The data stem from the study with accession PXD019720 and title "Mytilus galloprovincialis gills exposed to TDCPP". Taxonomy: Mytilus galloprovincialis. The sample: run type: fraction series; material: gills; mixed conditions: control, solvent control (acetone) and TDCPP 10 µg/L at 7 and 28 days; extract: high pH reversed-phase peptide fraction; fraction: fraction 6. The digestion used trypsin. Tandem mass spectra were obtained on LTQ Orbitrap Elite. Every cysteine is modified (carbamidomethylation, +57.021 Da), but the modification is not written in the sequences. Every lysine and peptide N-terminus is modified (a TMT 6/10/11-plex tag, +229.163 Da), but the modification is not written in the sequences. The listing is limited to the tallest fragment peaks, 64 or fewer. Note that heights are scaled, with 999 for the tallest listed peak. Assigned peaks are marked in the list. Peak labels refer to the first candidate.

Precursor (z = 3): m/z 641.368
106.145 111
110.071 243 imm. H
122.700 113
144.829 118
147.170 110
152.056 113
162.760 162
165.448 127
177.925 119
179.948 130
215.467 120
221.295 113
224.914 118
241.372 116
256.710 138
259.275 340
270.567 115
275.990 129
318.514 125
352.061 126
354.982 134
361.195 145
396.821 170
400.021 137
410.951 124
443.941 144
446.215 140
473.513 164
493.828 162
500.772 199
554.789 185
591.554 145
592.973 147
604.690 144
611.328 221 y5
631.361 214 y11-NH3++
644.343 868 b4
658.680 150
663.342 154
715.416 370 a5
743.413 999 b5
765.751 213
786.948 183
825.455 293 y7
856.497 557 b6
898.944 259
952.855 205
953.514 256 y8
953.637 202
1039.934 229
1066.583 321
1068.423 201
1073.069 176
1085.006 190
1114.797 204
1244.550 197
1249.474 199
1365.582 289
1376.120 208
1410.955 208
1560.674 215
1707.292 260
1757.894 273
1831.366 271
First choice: EVEGVILQTLEGHLR
Match confidence: good
Theoretical neutral mass: 1921.0836 Da
Source protein: Flotillin (MGAL_10B054607, A0A8B6BIE8)
Position in protein: 99-113
Taxon: Mytilus galloprovincialis
Precursor neutral mass: 1921.082 Da